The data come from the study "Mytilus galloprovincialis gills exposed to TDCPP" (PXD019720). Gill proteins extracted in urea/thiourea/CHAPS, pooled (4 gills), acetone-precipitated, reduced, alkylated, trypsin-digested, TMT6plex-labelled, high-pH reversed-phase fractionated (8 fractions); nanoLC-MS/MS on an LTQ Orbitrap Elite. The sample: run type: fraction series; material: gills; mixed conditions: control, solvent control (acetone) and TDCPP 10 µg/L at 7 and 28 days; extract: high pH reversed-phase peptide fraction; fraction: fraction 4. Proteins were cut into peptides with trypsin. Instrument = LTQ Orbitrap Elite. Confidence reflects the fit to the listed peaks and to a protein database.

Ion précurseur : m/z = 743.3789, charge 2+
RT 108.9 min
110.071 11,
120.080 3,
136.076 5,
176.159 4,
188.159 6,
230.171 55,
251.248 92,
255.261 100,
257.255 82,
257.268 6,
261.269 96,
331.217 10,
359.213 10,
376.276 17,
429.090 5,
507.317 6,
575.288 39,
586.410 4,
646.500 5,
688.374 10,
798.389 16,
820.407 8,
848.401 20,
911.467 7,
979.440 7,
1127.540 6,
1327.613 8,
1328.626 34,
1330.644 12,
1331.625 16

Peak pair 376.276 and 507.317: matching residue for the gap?
With a residue mass of 131.040, methionine (M) matches the gap of 131.041.

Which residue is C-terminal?
Lysine, i.e. K.

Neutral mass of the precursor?
Using (m/z − 1.00728) × 2, the mass is 1484.743 Da.

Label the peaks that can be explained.
376.28  y1 +K[+229.1629]
507.32  y2 +M
798.39  y4 +C[+57.0215]M
911.47  y5 +I
1127.54  y7 +TD
359.21  b1 +[+229.1629]-E
575.29  b3 +TD
688.37  b4 +I
848.40  b5 +C[+57.0215]
979.44  b6 +M
331.22  a1
820.41  a5
230.17  whole tag

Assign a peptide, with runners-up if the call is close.
#1 [+229.1629]-ETDIC[+57.0215]MMK[+229.1629] (0.99)

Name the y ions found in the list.
y1, y2, y4, y5 and y7.